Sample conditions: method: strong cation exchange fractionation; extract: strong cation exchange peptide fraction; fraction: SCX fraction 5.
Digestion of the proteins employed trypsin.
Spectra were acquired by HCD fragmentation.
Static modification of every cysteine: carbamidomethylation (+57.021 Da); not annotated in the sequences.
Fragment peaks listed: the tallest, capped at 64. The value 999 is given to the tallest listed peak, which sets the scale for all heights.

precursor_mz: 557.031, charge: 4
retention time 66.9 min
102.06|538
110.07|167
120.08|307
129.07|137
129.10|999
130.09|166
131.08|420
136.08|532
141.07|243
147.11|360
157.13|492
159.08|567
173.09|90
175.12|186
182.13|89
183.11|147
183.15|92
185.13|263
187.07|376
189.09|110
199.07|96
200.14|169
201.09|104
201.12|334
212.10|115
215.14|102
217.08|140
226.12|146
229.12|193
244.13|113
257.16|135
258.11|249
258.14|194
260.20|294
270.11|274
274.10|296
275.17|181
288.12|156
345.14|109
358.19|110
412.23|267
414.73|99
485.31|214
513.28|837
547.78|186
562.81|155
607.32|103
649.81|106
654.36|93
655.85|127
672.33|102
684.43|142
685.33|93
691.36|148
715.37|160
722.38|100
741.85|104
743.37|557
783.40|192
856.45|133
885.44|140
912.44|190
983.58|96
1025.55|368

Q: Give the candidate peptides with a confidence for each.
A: LADRESALASADLEEEIHQK, probability 0.99

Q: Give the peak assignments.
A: [(102.06, "E immonium"), (110.07, "H immonium"), (129.10, "y1-H2O"), (130.09, "y1-NH3"), (147.11, "y1"), (157.13, "a2"), (185.13, "b2"), (257.16, "y2-H2O"), (258.14, "y2-NH3"), (270.11, "ESA-H2O internal"), (274.10, "SAD internal"), (275.17, "y2"), (288.12, "ESA internal"), (345.14, "ASAD internal"), (412.23, "y3"), (649.81, "y11++"), (654.36, "y5"), (672.33, "b6"), (685.33, "y12++"), (715.37, "a7"), (743.37, "b7"), (783.40, "y6"), (856.45, "b8"), (912.44, "y7")]

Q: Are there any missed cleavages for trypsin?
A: Yes; the enzyme missed 1, after R4.

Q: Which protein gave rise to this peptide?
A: RNA-binding protein 34 (RBM34, P42696), residues 119 to 138.

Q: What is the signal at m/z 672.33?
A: m/z 672.33 is assigned as b6, that is, the first 6 residues (LADRES), charge 1+.